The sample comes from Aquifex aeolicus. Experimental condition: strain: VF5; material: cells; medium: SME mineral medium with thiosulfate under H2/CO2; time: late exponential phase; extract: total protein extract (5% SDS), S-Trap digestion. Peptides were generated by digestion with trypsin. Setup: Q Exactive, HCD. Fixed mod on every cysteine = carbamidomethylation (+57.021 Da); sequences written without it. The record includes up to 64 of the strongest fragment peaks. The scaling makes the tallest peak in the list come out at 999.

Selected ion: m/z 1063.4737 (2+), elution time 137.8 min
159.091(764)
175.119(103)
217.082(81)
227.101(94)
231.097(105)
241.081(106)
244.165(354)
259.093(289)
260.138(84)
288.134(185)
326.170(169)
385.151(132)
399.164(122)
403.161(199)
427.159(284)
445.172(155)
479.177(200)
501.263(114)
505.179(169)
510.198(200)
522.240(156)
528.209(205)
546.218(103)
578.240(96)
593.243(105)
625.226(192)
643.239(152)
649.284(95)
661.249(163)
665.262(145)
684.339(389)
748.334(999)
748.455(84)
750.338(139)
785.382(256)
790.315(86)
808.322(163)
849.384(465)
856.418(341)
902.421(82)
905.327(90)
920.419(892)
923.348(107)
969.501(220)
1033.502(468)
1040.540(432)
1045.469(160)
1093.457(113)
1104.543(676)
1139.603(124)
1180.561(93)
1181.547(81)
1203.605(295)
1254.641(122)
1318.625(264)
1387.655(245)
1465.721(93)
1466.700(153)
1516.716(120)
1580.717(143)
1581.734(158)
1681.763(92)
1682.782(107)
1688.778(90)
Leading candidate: EEWTDFDVAIATPEMM[+15.9949]PK, uncertain; or EEWTDFDVAIATPEM[+15.9949]MPK, uncertain
Same sequence; the site is what is uncertain.
Neutral mass: 2124.933 Da
Assignments (first sequence):
748.334: y6
920.419: y8
159.091: W immonium
1104.543: y10
1033.502: y9
849.384: y7
1040.540: y10-CH4SO
684.339: y6-CH4SO
244.165: y2
856.418: y8-CH4SO
1203.605: y11
259.093: b2
427.159: b3-H2O
1318.625: y12
785.382: y7-CH4SO
969.501: y9-CH4SO
528.209: b4-H2O
479.177: int(TDFD)
403.161: int(WTD)
288.134: int(WT)
505.179: int(PEMM[+15.9949])
661.249: b5
808.322: b6
522.240: y4
445.172: b3
643.239: b5-H2O
1580.717: y14
385.151: int(WTD-H2O)
1139.603: y11-CH4SO
1254.641: y12-CH4SO
1093.457: b9
923.348: b7
241.081: b2-H2O
231.097: a2
546.218: b4
227.101: int(PE)
1465.721: y13
1681.763: y15
905.327: b7-H2O
790.315: b6-H2O
260.138: int(WT-CO)
902.421: y8-H2O
217.082: int(TD)